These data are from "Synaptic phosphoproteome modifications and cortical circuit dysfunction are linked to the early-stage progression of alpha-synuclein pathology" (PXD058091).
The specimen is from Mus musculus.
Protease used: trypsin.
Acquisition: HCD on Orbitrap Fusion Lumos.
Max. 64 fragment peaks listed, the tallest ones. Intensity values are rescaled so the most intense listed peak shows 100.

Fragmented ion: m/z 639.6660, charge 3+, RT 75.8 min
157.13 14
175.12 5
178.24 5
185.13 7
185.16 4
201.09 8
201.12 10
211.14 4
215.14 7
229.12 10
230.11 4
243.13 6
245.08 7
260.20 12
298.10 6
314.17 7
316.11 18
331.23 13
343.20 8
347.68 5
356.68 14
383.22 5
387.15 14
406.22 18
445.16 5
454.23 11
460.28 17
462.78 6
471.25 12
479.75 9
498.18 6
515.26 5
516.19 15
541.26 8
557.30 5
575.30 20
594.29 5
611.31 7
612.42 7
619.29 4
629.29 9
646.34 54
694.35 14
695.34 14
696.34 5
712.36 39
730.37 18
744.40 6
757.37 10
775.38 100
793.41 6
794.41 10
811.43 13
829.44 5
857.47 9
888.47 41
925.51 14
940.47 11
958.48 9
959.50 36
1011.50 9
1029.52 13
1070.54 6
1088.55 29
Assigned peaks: 260.20 (y2); 331.23 (y3); 460.28 (y4); 575.30 (y5); 646.34 (y6); 775.38 (y7); 888.47 (y8); 959.50 (y9); 1088.55 (y10); 230.11 (b2); 343.20 (b3); 471.25 (b4); 730.37 (b7); 829.44 (b8); 958.48 (b9); 1029.52 (b10); 757.37 (y7-H2O); 1070.54 (y10-H2O); 454.23 (b4-NH3); 541.26 (b5-NH3); 611.31 (b6-H2O); 712.36 (b7-H2O); 811.43 (b8-H2O); 940.47 (b9-H2O); 1011.50 (b10-H2O); 157.13 (int(AI-CO)); 185.13 (int(AI)); 201.09 (int(EA)); 201.12 (int(TV)); 215.14 (int(TL)); 229.12 (int(VE)); 243.13 (int(IE)); 245.08 (int(DE)); 298.10 (int(EAD-H2O)); 314.17 (int(EAI)); 316.11 (int(EAD)); 387.15 (int(ADEA)); 445.16 (int(EADE))
Best hit: QTLQSATVEAIEADEAIK (prob. 0.99)
Modifications: none
Mass error: +1.2 ppm
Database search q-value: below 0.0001
From protein: Protein phosphatase 3 catalytic subunit alpha (Ppp3ca, P63328)
Taxon: Mus musculus
Measured neutral mass: 1915.976 Da